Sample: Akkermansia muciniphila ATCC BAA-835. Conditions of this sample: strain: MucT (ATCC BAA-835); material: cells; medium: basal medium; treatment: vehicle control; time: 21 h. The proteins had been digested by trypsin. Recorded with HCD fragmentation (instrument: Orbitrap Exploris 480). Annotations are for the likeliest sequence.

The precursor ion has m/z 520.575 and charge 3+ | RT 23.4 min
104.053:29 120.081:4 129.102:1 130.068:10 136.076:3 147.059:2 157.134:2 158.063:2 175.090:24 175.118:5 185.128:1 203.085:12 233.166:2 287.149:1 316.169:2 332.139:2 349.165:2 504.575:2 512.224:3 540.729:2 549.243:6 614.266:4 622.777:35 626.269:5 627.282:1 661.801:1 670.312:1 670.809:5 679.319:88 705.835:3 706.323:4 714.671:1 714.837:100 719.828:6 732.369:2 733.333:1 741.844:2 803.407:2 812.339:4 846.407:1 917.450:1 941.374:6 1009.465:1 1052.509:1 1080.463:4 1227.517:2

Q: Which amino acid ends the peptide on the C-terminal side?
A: Arginine, R.

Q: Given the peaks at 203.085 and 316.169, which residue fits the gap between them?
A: Between the peaks lies a gap of 113.084, matching leucine or isoleucine (L/I), for which the residue mass is 113.084.

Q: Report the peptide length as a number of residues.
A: Length: 12 residues.

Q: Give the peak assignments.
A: immonium M (104.053), immonium F (120.081), immonium Y (136.076), int AL-CO (157.134), a2 (175.090), y1 (175.118), int AL (185.128), b2 (203.085), b3 (316.169), y2-NH3 (332.139), y2 (349.165), y3 (512.224), y8-NH3++ (540.729), y8++ (549.243), y9-NH3++ (614.266), y9++ (622.777), y4 (626.269), y10-H2O++ (670.312), y10-NH3++ (670.809), y10++ (679.319), y11-H2O++ (705.835), y11-NH3++ (706.323), y11++ (714.837), y6 (812.339), y7 (941.374), y9-NH3 (1227.517)

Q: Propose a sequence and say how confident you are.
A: MALFREGENYC[+71.0371]R [fairly confident, 90%]

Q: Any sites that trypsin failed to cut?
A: 1 in total, after R5.

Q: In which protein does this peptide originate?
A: Tetratricopeptide TPR_2 repeat protein (Amuc_0544, B2UP12), residues 116 to 127.